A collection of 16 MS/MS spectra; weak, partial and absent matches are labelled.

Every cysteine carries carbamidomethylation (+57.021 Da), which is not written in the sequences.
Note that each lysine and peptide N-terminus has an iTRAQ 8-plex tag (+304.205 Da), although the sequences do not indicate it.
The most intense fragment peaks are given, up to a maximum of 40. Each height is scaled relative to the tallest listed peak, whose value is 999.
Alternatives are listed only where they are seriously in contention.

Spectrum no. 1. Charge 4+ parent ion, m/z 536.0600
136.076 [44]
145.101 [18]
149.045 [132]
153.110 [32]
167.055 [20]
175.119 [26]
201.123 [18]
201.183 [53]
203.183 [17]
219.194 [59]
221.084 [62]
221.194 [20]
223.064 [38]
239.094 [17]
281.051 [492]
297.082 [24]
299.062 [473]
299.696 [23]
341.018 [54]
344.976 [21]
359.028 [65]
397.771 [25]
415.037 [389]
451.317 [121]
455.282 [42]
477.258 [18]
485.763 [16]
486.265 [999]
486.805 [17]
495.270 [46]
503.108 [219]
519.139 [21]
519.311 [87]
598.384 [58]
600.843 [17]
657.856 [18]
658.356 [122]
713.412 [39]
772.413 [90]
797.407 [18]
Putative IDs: {"GKDQYDLDFK": "99%"}
Molecular formula: C76[13C]21H153N22[15N]3O28 | Calculated monoisotopic mass: 2140.1932 Da | Cleavages seen: 8 of 9
Assignments: 136.076: imm. Y | 299.696: y2++ | 397.771: b2++ | 451.317: y1 | 455.282: b3++ | 519.311: b4++ | 598.384: y2 | 600.843: b5++ | 658.356: b6++ | 713.412: y3 | 772.413: b8++

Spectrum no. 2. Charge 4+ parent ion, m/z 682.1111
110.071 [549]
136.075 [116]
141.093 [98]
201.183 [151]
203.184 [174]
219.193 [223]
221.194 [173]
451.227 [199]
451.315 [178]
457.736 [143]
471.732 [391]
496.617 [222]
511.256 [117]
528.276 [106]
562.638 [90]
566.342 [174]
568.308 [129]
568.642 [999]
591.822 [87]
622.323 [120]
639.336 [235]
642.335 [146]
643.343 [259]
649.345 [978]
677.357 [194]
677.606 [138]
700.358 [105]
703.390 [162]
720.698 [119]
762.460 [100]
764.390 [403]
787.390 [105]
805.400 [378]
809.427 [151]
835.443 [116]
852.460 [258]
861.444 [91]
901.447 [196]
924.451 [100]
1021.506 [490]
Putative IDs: {"YSSYHIKTDPDQDDK at M+1": "99%"}
Molecular formula: C99[13C]21H186N29[15N]3O39 | Calculated monoisotopic mass: 2723.4171 Da | Cleavages seen: 10 of 14
Assignments: 110.071: imm. H | 136.075: imm. Y | 451.315: y1 | 471.732: b5++ | 496.617: b7+++ | 511.256: y6++ | 528.276: b6++ | 566.342: y2 | 568.642: b9+++ | 639.336: b11+++ | 642.335: b3 | 643.343: b3 isotope | 677.357: precursor-H2O++++ | 677.606: precursor-NH3++++ | 762.460: internal-IKTD | 787.390: b4-H2O | 805.400: b4 | 809.427: y4 | 835.443: y9++ | 852.460: b9++ | 924.451: y5 | 1021.506: y6

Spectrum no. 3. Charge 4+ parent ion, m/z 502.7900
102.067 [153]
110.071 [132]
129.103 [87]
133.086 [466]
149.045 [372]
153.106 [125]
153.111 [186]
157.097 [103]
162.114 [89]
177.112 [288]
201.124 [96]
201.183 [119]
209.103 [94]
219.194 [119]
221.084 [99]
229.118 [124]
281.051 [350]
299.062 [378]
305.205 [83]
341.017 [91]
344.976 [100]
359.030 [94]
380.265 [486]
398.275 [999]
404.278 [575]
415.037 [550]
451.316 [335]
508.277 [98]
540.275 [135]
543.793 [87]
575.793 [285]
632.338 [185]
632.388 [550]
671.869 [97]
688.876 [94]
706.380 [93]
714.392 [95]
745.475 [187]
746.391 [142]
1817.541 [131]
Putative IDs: {"VLDLIAHM(ox)ESQK": "99%"}
Molecular formula: C74[13C]14H150N22[15N]2O26S | Calculated monoisotopic mass: 2007.1284 Da | Cleavages seen: 8 of 11
Assignments: 110.071: imm. H | 404.278: b1 | 451.316: y1 | 508.277: y6-CH4SO++ | 540.275: y6++ | 543.793: y7-CH4SO++ | 575.793: y7++ | 632.338: y8++ | 632.388: b3 | 671.869: b9++ | 688.876: y9++ | 706.380: b10-H2O++ | 714.392: y10-CH4SO++ | 745.475: b4 | 746.391: y10++

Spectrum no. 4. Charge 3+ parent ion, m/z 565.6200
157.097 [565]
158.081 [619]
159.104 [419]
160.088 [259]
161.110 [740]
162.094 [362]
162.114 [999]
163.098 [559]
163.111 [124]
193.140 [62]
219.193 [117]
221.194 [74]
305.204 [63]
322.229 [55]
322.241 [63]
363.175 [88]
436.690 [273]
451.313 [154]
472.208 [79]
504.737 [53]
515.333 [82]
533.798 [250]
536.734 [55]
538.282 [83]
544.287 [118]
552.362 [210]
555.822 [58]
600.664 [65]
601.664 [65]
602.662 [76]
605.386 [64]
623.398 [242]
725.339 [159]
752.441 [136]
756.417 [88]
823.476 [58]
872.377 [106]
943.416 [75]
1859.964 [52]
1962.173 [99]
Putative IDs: {"SAM(ox)DM(ox)AEATK": "99%"}
Molecular formula: C55[13C]14H119N17[15N]2O25S2 | Calculated monoisotopic mass: 1693.8476 Da | Cleavages seen: 6 of 9
Assignments: 451.313: y1 | 544.287: precursor-CH4SO+++ | 552.362: y2 | 605.386: y3-H2O | 623.398: y3 | 725.339: b4 | 752.441: y4 | 823.476: y5 | 872.377: b5 | 943.416: b6

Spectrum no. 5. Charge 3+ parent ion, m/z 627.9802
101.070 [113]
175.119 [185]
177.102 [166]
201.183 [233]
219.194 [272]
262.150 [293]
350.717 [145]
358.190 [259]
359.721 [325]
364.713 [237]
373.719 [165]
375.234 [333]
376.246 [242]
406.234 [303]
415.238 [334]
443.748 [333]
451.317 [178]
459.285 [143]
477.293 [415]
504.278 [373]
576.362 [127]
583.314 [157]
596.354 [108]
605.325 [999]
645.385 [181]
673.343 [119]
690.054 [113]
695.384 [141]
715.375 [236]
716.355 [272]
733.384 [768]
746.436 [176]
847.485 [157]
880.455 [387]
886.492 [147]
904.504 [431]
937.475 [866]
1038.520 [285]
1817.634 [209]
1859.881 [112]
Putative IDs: {"ATVS(ph)TTGFQTEISR": "85%", "ATVST(ph)TGFQTEISR": "15%"}
Molecular formula: C70[13C]7H129N21[15N]O30P | Calculated monoisotopic mass: 1880.9188 Da | Cleavages seen: 12 of 13
Assignments (best match): 101.070: imm. Q | 175.119: y1 | 262.150: y2 | 358.190: y6-H2O++ | 375.234: y3 | 376.246: b1 | 459.285: b2-H2O | 477.293: b2 | 504.278: y4 | 576.362: b3 | 605.325: y5 | 645.385: b4-H3PO4 | 715.375: y6-H2O | 716.355: y6-NH3 | 733.384: y6 | 746.436: b5-H3PO4 | 847.485: b6-H3PO4 | 880.455: y7 | 904.504: b7-H3PO4 | 937.475: y8 | 1038.520: y9

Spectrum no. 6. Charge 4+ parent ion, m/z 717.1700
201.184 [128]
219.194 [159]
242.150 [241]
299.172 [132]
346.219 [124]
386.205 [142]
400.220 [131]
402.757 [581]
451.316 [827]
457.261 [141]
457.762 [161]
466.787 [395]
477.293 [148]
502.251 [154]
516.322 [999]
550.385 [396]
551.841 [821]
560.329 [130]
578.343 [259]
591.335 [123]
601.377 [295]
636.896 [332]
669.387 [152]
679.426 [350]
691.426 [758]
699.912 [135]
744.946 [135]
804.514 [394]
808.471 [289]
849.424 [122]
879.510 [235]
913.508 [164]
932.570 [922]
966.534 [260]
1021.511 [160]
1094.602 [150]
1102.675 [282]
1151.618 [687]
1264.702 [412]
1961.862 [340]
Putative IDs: {"TATLLQVAVASGAIIGGASAEEVK at M+1": "99%"}
Molecular formula: C112[13C]14H218N32[15N]2O40 | Calculated monoisotopic mass: 2863.6480 Da | Cleavages seen: 15 of 23
Assignments: 242.150: internal-LQ | 299.172: internal-QVA | 451.316: y1 | 477.293: b2 | 550.385: y2 | 560.329: b3-H2O | 578.343: b3 | 679.426: y3 | 691.426: b4 | 804.514: b5 | 808.471: y4 | 879.510: y5 | 932.570: b6 | 966.534: y6 | 1094.602: y8 | 1102.675: b8 | 1151.618: y9 | 1264.702: y10

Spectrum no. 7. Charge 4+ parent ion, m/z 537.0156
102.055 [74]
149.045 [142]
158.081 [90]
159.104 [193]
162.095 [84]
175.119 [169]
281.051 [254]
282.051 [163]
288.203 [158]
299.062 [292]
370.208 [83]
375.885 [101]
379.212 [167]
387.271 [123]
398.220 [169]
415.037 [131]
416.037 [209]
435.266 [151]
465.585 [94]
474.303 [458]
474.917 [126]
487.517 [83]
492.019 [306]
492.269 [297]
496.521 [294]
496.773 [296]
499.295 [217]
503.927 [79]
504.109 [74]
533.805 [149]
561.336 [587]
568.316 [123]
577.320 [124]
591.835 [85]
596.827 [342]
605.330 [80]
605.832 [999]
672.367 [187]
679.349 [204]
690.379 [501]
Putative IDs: {"RLHSAQS(ph)SGM(ox)ESSVLR": "70%", "RLHSAQSS(ph)GM(ox)ESSVLR": "30%"}
Assignments (best match): 102.055: imm. E | 175.119: y1 | 288.203: y2 | 387.271: y3 | 435.266: b5++ | 474.303: y4 | 499.295: b6++ | 533.805: b7-H3PO4++ | 561.336: y5 | 577.320: b8-H3PO4++ | 605.832: b9-H3PO4++ | 672.367: y6-H2O | 679.349: b10-H3PO4++ | 690.379: y6

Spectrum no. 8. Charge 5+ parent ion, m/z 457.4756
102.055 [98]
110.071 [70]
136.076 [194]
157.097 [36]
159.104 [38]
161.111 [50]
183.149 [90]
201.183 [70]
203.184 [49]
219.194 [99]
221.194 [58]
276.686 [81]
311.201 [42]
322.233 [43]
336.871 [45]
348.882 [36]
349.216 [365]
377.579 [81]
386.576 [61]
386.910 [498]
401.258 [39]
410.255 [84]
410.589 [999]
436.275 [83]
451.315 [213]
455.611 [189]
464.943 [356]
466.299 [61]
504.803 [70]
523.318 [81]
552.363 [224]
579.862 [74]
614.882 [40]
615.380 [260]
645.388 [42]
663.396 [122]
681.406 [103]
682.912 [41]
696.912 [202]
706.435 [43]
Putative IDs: {"GKHNLAYPIETK": "99%"}
Molecular formula: C83[13C]21H171N26[15N]3O27 | Calculated monoisotopic mass: 2282.3515 Da | Cleavages seen: 8 of 11
Assignments: 102.055: imm. E | 110.071: imm. H | 136.076: imm. Y | 276.686: y2++ | 311.201: b3+++ | 349.216: b4+++ | 386.910: b5+++ | 410.589: b6+++ | 451.315: y1 | 464.943: b7+++ | 466.299: b3++ | 523.318: b4++ | 552.363: y2 | 579.862: b5++ | 615.380: b6++ | 663.396: y3-H2O | 681.406: y3 | 696.912: b7++

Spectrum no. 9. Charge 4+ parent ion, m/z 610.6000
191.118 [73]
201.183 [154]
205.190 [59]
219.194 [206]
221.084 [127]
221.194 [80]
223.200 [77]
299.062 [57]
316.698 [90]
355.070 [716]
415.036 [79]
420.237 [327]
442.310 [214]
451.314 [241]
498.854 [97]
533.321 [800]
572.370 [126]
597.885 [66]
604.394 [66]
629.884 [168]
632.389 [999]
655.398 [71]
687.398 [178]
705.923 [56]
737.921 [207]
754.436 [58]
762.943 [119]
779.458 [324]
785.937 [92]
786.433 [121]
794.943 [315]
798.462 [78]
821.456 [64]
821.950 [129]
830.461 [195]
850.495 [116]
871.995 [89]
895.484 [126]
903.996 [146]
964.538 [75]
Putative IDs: {"DIVFANTDDM(ox)IKK at M+1": "99%"}
Molecular formula: C87[13C]21H180N25[15N]3O32S | Calculated monoisotopic mass: 2437.3655 Da | Cleavages seen: 12 of 12
Assignments: 420.237: b1 | 442.310: y2++ | 451.314: y1 | 498.854: y3++ | 533.321: b2 | 572.370: y4++ | 597.885: y5-CH4SO++ | 604.394: a3 | 629.884: y5++ | 632.389: b3 | 655.398: y6-CH4SO++ | 687.398: y6++ | 705.923: y7-CH4SO++ | 737.921: y7++ | 762.943: y8-CH4SO++ | 779.458: b4 | 785.937: y8-H2O++ | 786.433: y8-NH3++ | 794.943: y8++ | 798.462: y9-CH4SO++ | 821.456: y9-H2O++ | 821.950: y9-NH3++ | 830.461: y9++ | 850.495: b5 | 871.995: y10-CH4SO++ | 895.484: y10-NH3++ | 903.996: y10++ | 964.538: b6

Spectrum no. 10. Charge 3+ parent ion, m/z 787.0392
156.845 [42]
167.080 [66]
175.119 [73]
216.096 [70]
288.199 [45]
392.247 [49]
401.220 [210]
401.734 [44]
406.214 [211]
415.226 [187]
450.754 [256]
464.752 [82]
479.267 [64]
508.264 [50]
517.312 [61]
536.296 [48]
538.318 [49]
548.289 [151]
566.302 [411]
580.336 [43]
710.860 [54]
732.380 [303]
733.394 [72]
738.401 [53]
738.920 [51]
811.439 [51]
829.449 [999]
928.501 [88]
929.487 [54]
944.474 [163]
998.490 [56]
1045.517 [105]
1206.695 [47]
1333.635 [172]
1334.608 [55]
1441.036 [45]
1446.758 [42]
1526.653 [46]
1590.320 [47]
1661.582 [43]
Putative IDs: {"SSSPS(ph)PVSSNTDPSQTQLR": "95%", "SSS(ph)PSPVSSNTDPSQTQLR": "5%"}
Molecular formula: C86[13C]7H156N28[15N]O40P | Calculated monoisotopic mass: 2358.1007 Da | Cleavages seen: 11 of 18
Assignments (best match): 175.119: y1 | 216.096: internal-NT | 288.199: y2 | 392.247: b1 | 406.214: y7-H2O++ | 415.226: y7++ | 479.267: b2 | 517.312: y4 | 538.318: a3 | 548.289: b3-H2O | 566.302: b3 | 732.380: y6 | 733.394: y6 isotope | 811.439: y7-H2O | 829.449: y7 | 928.501: b7-H3PO4 | 944.474: y8 | 1045.517: y9 | 1333.635: y12

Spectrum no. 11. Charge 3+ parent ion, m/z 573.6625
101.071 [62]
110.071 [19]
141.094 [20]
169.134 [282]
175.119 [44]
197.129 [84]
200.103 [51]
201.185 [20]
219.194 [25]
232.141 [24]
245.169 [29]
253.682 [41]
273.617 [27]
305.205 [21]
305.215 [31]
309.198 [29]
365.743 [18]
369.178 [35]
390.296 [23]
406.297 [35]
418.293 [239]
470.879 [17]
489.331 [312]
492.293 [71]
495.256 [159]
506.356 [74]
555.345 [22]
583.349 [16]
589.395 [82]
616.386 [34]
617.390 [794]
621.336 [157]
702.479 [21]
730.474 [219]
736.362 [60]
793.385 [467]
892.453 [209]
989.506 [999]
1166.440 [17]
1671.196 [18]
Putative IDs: {"IAQIPVGDEFLGR": "99%"}
Molecular formula: C71[13C]7H127N20[15N]O22 | Calculated monoisotopic mass: 1717.9670 Da | Cleavages seen: 11 of 12
Assignments: 101.071: imm. Q | 169.134: internal-PV-CO | 175.119: y1 | 197.129: internal-PV | 200.103: internal-AQ | 232.141: y2 | 305.215: cleaved tag | 369.178: internal-PVGD | 418.293: b1 | 489.331: b2 | 492.293: y4 | 495.256: y9++ | 589.395: a3 | 617.390: b3 | 621.336: y5 | 702.479: a4 | 730.474: b4 | 736.362: y6 | 793.385: y7 | 892.453: y8 | 989.506: y9

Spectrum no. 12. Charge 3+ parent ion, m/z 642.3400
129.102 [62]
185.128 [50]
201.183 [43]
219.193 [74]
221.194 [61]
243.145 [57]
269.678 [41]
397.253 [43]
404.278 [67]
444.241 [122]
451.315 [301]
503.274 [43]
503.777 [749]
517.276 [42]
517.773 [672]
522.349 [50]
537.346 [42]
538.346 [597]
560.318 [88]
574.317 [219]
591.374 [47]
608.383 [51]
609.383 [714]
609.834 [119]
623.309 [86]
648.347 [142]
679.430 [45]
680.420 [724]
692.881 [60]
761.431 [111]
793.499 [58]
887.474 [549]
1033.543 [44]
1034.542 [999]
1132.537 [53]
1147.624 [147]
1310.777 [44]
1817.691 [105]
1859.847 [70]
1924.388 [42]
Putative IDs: {"VEDLGS(ph)FLAASK": "99%"}
Molecular formula: C69[13C]14H138N19[15N]2O28P | Calculated monoisotopic mass: 1924.0168 Da | Cleavages seen: 8 of 11
Assignments: 185.128: internal-LA | 269.678: y2++ | 397.253: y5++ | 404.278: b1 | 451.315: y1 | 538.346: y2 | 591.374: y3-H2O | 609.383: y3 | 648.347: b3 | 680.420: y4 | 761.431: b4 | 793.499: y5 | 887.474: b6-H3PO4 | 1034.542: b7-H3PO4 | 1147.624: b8-H3PO4

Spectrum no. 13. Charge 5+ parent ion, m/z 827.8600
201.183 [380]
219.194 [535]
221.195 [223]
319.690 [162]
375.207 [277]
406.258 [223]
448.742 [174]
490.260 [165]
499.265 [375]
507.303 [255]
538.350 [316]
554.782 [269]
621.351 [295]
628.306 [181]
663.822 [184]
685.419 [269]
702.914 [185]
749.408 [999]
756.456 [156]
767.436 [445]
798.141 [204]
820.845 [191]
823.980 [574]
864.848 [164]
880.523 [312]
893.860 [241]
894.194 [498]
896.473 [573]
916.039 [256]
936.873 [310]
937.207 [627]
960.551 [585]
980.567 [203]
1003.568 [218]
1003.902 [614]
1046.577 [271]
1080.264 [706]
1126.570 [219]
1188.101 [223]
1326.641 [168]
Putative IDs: {"TTNQFTEEAESSLKEAILESKEAFSK at M+1": "99%"}
Molecular formula: C154[13C]28H297N43[15N]4O60 | Calculated monoisotopic mass: 4133.2455 Da | Cleavages seen: 21 of 25
Assignments: 406.258: b1 | 507.303: b2 | 538.350: y2 | 621.351: b3 | 685.419: y3 | 702.914: y7++ | 749.408: b4 | 756.456: y4 | 767.436: y8++ | 798.141: y13+++ | 823.980: y9++ | 864.848: y15+++ | 880.523: y10++ | 893.860: y16+++ | 894.194: y16+++ isotope | 896.473: b5 | 916.039: y11++ | 936.873: y17+++ | 937.207: y17+++ isotope | 960.551: y18+++ | 980.567: y12++ | 1003.568: y19+++ | 1003.902: y19+++ isotope | 1046.577: y20+++ | 1080.264: y21+++ | 1126.570: b7 | 1188.101: b16++ | 1326.641: b9

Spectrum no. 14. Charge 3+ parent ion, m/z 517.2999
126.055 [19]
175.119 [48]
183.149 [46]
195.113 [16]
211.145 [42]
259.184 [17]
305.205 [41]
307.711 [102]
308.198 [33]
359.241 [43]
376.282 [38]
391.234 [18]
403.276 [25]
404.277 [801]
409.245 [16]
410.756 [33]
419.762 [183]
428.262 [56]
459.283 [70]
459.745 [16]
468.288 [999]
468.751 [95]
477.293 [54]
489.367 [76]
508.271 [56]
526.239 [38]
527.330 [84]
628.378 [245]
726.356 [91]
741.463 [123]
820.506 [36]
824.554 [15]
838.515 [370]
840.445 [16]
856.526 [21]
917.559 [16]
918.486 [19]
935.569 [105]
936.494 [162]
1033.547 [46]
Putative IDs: {"VIPPLTVS(ph)ALR": "90%"}
Molecular formula: C61[13C]7H121N17[15N]O20P | Calculated monoisotopic mass: 1548.8947 Da | Cleavages seen: 7 of 10
Assignments: 175.119: y1 | 183.149: internal-IP-CO | 195.113: internal-PP | 211.145: internal-IP | 308.198: internal-IPP | 359.241: y3 | 404.277: b1 | 409.245: internal-PPLT | 419.762: y8-H3PO4++ | 428.262: y4-H3PO4 | 459.745: y8-H2O++ | 468.288: y9-H3PO4++ | 468.751: y8++ | 489.367: a2 | 508.271: y9-H2O++ | 526.239: y4 | 527.330: y5-H3PO4 | 628.378: y6-H3PO4 | 726.356: y6 | 741.463: y7-H3PO4 | 824.554: b5 | 838.515: y8-H3PO4 | 918.486: y8-H2O | 935.569: y9-H3PO4 | 936.494: y8 | 1033.547: y9

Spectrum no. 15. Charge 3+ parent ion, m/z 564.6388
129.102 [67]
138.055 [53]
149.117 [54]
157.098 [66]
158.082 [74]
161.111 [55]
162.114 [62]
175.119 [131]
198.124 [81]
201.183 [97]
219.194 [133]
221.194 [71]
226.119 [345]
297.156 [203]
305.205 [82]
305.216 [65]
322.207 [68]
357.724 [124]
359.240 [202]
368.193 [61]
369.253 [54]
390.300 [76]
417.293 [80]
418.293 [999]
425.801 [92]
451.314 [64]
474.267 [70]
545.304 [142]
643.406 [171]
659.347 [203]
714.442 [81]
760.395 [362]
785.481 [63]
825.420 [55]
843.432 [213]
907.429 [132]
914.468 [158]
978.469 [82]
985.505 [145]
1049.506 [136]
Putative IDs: {"IPQAAM(ox)TNADLAR": "99%"}
Molecular formula: C64[13C]7H122N21[15N]O23S | Calculated monoisotopic mass: 1690.8979 Da | Cleavages seen: 10 of 12
Assignments: 175.119: y1 | 198.124: internal-PQ-CO | 226.119: internal-PQ | 297.156: internal-PQA | 305.216: cleaved tag | 359.240: y3 | 368.193: internal-PQAA | 390.300: a1 | 418.293: b1 | 474.267: y4 | 545.304: y5 | 643.406: b3 | 659.347: y6 | 714.442: b4 | 760.395: y7 | 785.481: b5 | 843.432: y8-CH4SO | 907.429: y8 | 914.468: y9-CH4SO | 978.469: y9 | 985.505: y10-CH4SO | 1049.506: y10

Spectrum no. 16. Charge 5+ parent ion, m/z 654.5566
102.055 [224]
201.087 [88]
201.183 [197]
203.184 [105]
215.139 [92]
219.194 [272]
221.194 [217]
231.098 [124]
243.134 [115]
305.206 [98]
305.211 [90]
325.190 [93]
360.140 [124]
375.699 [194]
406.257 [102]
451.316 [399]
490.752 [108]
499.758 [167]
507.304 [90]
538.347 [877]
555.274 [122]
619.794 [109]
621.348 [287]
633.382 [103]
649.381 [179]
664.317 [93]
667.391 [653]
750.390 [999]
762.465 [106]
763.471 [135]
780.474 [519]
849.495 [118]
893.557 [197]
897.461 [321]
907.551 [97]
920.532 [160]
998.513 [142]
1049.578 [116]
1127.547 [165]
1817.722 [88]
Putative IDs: no peptide assigned

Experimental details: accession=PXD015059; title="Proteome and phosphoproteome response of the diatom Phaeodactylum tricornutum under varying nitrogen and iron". Taxon: Phaeodactylum tricornutum. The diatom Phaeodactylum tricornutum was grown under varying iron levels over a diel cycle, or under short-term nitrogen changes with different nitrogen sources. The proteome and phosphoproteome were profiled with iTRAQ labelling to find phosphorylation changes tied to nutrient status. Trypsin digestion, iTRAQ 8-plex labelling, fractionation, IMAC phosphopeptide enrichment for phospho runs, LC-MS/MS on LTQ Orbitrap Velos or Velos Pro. Note that the instrument was LTQ Orbitrap Velos.